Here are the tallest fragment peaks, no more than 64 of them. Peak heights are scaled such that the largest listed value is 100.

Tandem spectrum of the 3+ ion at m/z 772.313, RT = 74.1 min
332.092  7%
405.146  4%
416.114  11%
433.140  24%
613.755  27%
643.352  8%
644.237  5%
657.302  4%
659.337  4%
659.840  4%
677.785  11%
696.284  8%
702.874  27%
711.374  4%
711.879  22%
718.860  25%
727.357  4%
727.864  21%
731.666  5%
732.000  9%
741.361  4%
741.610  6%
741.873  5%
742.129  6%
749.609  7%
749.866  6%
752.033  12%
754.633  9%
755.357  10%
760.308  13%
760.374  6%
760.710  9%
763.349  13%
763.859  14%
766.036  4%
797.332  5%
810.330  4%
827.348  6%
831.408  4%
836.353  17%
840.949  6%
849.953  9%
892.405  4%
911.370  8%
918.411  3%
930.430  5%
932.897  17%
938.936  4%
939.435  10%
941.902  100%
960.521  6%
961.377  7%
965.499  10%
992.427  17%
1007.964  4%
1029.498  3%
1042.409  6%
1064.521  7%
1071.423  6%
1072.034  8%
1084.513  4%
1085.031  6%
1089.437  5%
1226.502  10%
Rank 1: N(-17.03)SM(+15.99)TPNPGYQPSMNTSDMMGR, probability 0.40
Precursor neutral mass: 2313.917 Da
Identified fragments:
ion	m/z
y6	696.284
y7	797.332
y8	911.370
y9	1042.409
y11	1226.502
y11^2	613.755
y12^2	677.785
y15^2	836.353
y17^2	941.902
y18^2	992.427
b3	332.092
b4	433.140
b6	644.237
b9	961.377
b10	1089.437
y15-H2O^2	827.348
y17-H2O^2	932.897
b4-NH3	416.114
b10-H2O	1071.423
a4	405.146
internal PNPGYQ	657.302

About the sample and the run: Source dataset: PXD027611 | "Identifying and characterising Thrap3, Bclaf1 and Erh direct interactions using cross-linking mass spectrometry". Sample organism: Mus musculus. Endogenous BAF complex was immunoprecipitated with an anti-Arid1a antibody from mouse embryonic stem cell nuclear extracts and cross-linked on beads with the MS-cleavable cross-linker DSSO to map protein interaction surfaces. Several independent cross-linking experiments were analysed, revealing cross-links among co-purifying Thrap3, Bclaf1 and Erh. Conditions of this sample: strain: mouse embryonic stem cells; material: nuclear extract; treatment: DSSO cross-linking; extract: anti-ARID1A immunoprecipitation, high-pH reversed-phase fractionated. Protease: trypsin. The instrument was Orbitrap Fusion Lumos, and the fragmentation method was CID.